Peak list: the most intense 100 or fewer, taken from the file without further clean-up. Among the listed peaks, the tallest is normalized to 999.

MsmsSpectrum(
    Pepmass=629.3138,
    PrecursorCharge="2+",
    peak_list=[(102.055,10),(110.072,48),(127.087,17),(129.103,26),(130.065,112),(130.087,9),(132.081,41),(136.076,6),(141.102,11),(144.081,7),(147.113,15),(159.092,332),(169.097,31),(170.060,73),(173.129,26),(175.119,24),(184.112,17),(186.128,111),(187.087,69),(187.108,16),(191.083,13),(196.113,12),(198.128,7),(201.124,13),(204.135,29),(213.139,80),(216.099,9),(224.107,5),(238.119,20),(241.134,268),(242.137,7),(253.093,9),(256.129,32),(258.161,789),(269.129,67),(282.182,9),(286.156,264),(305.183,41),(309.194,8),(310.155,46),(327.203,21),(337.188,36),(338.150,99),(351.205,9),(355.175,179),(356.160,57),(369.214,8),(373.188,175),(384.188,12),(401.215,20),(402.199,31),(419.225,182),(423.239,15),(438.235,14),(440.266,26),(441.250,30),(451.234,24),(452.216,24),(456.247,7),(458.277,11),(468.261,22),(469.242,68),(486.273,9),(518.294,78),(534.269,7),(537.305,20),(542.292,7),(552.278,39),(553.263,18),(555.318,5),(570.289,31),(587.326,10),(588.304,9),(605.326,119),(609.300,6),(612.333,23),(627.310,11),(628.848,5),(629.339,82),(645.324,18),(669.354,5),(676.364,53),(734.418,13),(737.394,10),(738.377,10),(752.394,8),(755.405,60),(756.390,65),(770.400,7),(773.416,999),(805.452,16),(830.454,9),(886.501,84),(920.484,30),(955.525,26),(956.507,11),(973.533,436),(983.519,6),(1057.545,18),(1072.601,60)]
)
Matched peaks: 102.055 imm(E), 110.072 imm(H), 175.119 y1, 310.155 a3, 338.150 b3, 734.418 y6, 805.452 y7, 920.484 y8, 1057.545 y9
Peptide: AEHDAFADILR, probability 90%
Formula: C55H84N16O18
Error: -1.5 ppm
Intensity explained: 5%
From protein: Arginine deiminase (arcA, A0ABY3YXT0)
Position in protein: 48-58
Order not fixed by the main ion series: A1-E2, F6-L10

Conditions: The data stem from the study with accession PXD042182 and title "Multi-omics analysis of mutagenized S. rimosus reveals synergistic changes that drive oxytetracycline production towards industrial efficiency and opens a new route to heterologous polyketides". Organism of origin: Streptomyces rimosus subsp. rimosus. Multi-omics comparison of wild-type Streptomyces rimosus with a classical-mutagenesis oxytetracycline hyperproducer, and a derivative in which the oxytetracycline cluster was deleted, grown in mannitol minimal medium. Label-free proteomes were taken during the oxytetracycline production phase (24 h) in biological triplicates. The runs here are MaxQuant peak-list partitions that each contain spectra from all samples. Conditions of this sample: material: cells. The proteins were cleaved with trypsin. Instrument of acquisition: Q Exactive HF. These are deconvoluted peaks, so an ion of higher charge, the precursor included, can appear at its 1+ m/z.